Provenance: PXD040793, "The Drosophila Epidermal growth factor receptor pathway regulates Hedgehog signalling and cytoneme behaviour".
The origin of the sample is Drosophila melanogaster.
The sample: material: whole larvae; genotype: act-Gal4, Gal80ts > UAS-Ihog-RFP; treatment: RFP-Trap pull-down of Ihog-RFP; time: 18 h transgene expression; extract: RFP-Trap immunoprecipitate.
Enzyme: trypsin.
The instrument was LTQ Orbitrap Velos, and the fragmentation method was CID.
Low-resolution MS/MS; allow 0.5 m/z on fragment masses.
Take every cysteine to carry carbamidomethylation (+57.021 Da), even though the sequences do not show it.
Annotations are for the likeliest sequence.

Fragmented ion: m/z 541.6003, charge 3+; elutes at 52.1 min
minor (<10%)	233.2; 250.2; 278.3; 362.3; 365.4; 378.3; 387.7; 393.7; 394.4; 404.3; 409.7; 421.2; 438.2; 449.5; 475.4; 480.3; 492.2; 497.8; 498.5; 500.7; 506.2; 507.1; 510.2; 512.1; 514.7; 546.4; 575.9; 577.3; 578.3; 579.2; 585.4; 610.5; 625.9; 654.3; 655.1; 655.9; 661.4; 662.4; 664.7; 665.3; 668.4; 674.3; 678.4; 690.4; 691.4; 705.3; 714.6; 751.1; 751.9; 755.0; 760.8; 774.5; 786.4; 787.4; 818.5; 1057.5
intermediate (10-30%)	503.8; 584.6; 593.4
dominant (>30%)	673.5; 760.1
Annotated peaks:
  546.4 y5+
  661.4 y6+ +D
  500.7 y9++ +PEI
  593.4 y11++ +QG
  673.5 y12++ +C
  755.0 y13++ +Y
  503.8 y13+++
  278.3 b2+ +NY
  438.2 b3+ +C
  584.6 y11-H2O++
  664.7 y12-H2O++
  250.2 a2+
  662.4 y6+ 13C
Peptide matches:
#1 NYCQGPEIDAISKK [99%]
Formula: C69H111N19O24S
Monoisotopic mass: 1621.7770 Da
Precursor error: +1.3 ppm
Matched intensity: 55%
Backbone bonds with an ion: 6 of 13
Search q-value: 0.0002
Observed mass: 1621.779 Da
Stretches of unproven order: Q4-G5, P6-I8, A10-K14